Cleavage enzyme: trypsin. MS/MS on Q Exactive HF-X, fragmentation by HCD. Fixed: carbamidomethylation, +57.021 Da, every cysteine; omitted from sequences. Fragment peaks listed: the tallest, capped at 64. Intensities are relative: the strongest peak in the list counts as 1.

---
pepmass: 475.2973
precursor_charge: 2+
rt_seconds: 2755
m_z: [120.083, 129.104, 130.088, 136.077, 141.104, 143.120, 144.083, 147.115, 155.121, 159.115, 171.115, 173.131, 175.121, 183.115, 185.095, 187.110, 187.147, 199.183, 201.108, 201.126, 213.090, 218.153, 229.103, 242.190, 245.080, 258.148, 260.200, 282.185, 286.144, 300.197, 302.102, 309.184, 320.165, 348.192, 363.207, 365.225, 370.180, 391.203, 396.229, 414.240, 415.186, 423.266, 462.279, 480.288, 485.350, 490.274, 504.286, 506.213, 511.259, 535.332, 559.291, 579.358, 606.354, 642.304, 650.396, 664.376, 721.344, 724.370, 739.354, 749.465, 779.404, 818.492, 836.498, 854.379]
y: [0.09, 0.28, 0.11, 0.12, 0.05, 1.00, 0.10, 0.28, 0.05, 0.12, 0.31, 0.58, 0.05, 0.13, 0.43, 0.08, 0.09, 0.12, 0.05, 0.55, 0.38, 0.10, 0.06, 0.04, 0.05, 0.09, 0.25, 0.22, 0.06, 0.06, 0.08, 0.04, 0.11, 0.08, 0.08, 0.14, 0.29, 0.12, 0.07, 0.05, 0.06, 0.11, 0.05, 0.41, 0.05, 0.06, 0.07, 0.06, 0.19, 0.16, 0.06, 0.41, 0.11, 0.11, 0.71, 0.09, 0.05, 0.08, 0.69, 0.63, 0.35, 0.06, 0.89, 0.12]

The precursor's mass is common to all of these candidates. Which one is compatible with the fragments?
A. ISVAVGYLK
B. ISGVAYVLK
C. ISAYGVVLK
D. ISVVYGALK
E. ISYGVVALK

ISVAVGYLK, option A.

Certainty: 0.99
Fragment assignments: 836.498 -> y_8, 650.396 -> y_6, 749.465 -> y_7, 173.131 -> a_2, 201.126 -> b_2, 480.288 -> y_4, 579.358 -> y_5, 129.104 -> y_1-H2O, 147.115 -> y_1, 260.200 -> y_2, 282.185 -> b_3-H2O, 183.115 -> b_2-H2O, 391.203 -> internal-AVGY, 159.115 -> internal-SV-CO, 136.077 -> imm(Y), 320.165 -> internal-VGY, 130.088 -> y_1-NH3, 423.266 -> y_3, 258.148 -> internal-SVA, 187.110 -> internal-SV, 300.197 -> b_3, 818.492 -> y_8-H2O, 462.279 -> y_4-H2O, 242.190 -> y_2-H2O
Probably mixed in: GLDEGLFAK (2+), giving 171.115 -> b_2, 218.153 -> y_2, 286.144 -> b_3, 365.225 -> y_3, 415.186 -> b_4, 535.332 -> y_5, 664.376 -> y_6, 779.404 -> y_7